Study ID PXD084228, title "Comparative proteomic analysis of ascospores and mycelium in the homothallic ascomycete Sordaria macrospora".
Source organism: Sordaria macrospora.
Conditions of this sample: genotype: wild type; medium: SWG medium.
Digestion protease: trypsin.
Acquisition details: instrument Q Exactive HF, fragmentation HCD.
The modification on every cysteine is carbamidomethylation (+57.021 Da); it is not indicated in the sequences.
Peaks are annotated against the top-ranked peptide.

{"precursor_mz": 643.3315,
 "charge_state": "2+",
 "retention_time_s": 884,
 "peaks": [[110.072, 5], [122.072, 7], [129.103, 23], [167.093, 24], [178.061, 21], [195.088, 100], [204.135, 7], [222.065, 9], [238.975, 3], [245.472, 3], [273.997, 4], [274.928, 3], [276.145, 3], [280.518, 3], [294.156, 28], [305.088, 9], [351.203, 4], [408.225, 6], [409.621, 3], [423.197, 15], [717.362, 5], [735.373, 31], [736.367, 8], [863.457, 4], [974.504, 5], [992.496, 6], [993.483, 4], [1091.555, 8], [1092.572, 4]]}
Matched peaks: 204.14 -> y2 +GK, 351.20 -> y3 +F, 408.23 -> y4 +G, 735.37 -> y7 +PTE, 863.46 -> y8 +K, 992.50 -> y9 +E, 1091.56 -> y10 +V, 195.09 -> b2 +GH, 294.16 -> b3 +V, 423.20 -> b4 +E, 129.10 -> y1-H2O, 717.36 -> y7-H2O, 974.50 -> y9-H2O, 276.15 -> b3-H2O, 167.09 -> a2, 110.07 -> imm(H)
Top hit: GHVEKPTEGFGK
Confidence in the match: high
Mods: none
Chemical formula: C57H88N16O18
Calculated monoisotopic mass: 1284.6463 Da
Error: +1.7 ppm
Bond coverage: 7 of 11
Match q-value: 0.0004
Protein match: Ribulose-phosphate 3-epimerase (SMACR_00452, A0A8S8ZUJ6)
Protein positions: 59-70
Residues the ladder does not order: G1-H2, P6-E8, G11-K12